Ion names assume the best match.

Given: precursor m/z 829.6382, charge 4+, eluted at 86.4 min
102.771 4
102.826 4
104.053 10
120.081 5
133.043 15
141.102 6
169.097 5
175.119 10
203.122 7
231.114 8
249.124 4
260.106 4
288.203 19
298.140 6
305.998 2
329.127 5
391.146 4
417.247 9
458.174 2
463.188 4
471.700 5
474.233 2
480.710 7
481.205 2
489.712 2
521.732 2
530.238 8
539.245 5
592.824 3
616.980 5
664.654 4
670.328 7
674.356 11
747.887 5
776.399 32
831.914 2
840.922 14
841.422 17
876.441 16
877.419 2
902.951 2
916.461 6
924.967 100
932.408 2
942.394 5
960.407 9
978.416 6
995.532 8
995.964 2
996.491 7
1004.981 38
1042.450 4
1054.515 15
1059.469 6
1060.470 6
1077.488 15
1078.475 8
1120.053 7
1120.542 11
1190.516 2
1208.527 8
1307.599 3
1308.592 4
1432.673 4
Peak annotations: 175.119 y1; 288.203 y2; 417.247 y3; 592.824 y11 2+; 674.356 y12 2+; 747.887 y13 2+; 776.399 y14 2+; 840.922 y15 2+; 876.441 y16 2+; 924.967 y17 2+; 616.980 y17 3+; 1004.981 y18 2+; 670.328 y18 3+; 1054.515 y19 2+; 978.416 b8; 489.712 b8 2+; 1077.488 b9; 539.245 b9 2+; 1208.527 b10; 1307.599 b11; 995.532 y9-NH3; 831.914 y15-H2O 2+; 916.461 y17-NH3 2+; 960.407 b8-H2O; 480.710 b8-H2O 2+; 481.205 b8-NH3 2+; 1059.469 b9-H2O; 530.238 b9-H2O 2+; 1190.516 b10-H2O; 249.124 a2; 141.102 int PA-CO; 169.097 int PA; 203.122 int VM-CO; 231.114 int VM; 260.106 int VC[+57.0215]; 298.140 int PAE; 329.127 int C[+57.0215]PA; 391.146 int MVC[+57.0215]; 458.174 int C[+57.0215]PAE; 104.053 immonium M; 120.081 immonium F; 133.043 immonium C(cam); 841.422 y15 2+ isotope; 1060.470 b9-H2O isotope; 1308.592 b11 isotope
Putative peptide: EFNKDNETVMVC[+57.0215]PAEGFYATPGLGRDEIR (confidence 0.99)
Calculated mass: 3314.5336 Da | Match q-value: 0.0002 | Species: Clostridioides difficile | Observed mass: 3314.524 Da

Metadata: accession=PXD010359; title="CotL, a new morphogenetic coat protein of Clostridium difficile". The sample comes from Clostridioides difficile 630. Experimental condition: strain: 630; material: spores; extract: total spore proteins, urea 8 M. The proteins had been digested by trypsin. Precursors were fragmented using HCD; instrument: Q Exactive HF.